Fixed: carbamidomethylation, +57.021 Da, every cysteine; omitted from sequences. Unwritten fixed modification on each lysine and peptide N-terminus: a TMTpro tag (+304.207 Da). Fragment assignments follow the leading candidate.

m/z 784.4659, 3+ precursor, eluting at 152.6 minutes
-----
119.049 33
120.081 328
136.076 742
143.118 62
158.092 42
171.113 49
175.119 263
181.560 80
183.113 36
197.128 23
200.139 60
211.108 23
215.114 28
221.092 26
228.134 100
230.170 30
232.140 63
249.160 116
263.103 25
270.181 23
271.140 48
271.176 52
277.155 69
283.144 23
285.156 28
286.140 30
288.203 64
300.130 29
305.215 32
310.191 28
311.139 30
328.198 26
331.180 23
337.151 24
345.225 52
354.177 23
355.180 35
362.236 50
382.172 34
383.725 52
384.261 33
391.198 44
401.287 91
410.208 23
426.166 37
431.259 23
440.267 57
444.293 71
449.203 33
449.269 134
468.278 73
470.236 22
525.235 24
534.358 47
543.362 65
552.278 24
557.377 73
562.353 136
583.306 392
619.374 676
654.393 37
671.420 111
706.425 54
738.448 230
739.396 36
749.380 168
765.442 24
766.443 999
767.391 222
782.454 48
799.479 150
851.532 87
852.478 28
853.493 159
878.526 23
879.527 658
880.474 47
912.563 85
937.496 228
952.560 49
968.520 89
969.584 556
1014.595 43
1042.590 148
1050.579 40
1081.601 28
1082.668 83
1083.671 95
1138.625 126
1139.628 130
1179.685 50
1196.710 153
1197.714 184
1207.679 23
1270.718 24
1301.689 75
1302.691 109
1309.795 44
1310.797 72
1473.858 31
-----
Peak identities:
| m/z | ion |
|---|---|
| 175.119 | y(1) +R |
| 288.203 | y(2) +L |
| 401.287 | y(3) +L |
| 557.377 | y(5) +GV |
| 671.420 | y(6) +N |
| 799.479 | y(7) +Q |
| 912.563 | y(8) +L |
| 969.584 | y(9) +G |
| 1082.668 | y(10) +I |
| 1196.710 | y(11) +N |
| 1309.795 | y(12) +L |
| 362.236 | b(1) +G |
| 449.269 | b(2) +S |
| 562.353 | b(3) +I |
| 619.374 | b(4) +G |
| 766.443 | b(5) +F |
| 879.527 | b(6) +L |
| 1042.590 | b(7) +Y |
| 158.092 | y(1)-NH3 |
| 271.176 | y(2)-NH3 |
| 384.261 | y(3)-NH3 |
| 654.393 | y(6)-NH3 |
| 782.454 | y(7)-NH3 |
| 952.560 | y(9)-NH3 |
| 1179.685 | y(11)-NH3 |
| 431.259 | b(2)-H2O |
| 534.358 | a(3) |
| 738.448 | a(5) |
| 851.532 | a(6) |
| 1014.595 | a(7) |
| 143.118 | int(IG-CO) |
| 171.113 | int(IG) |
| 200.139 | int(LN-CO) |
| 228.134 | int(LN) |
| 249.160 | int(LY-CO) |
| 270.181 | int(GVL) |
| 271.140 | int(NGV) |
| 277.155 | int(LY) |
| 285.156 | int(NIG) |
| 300.130 | int(QNG) |
| 391.198 | int(YLN) |
| 120.081 | immonium F |
| 136.076 | immonium Y |
| 305.215 | whole tag |
| 1083.671 | y(10) iso1 |
| 1197.714 | y(11) iso1 |
What it could be:
1) GSIGFLYLNIGLQNGVLLR (confidence 99%)
PTMs: only the fixed ones | Molecular formula: C103[13C]7H180N26[15N]2O28 | Precursor mass error: +2.6 ppm | Share of listed intensity explained: 69% | Bond coverage: 17 of 18 | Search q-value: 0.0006 | Protein: Splicing factor 3B subunit 3 (SF3B3, Q15393) | Position in protein: 658-676 | Taxon: Homo sapiens | Precursor neutral mass: 2350.376 Da | Residues whose order the peaks leave open: G15-V16

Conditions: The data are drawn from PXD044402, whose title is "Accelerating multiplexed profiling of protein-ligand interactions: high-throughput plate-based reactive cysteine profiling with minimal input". Material from Homo sapiens was analysed. Recorded for this sample: strain: HEK293T; material: cell lysate; extract: DBIA-labelled cysteine peptides, streptavidin enrichment. Protease: trypsin. Spectra were acquired by HCD fragmentation; the instrument was Orbitrap Eclipse.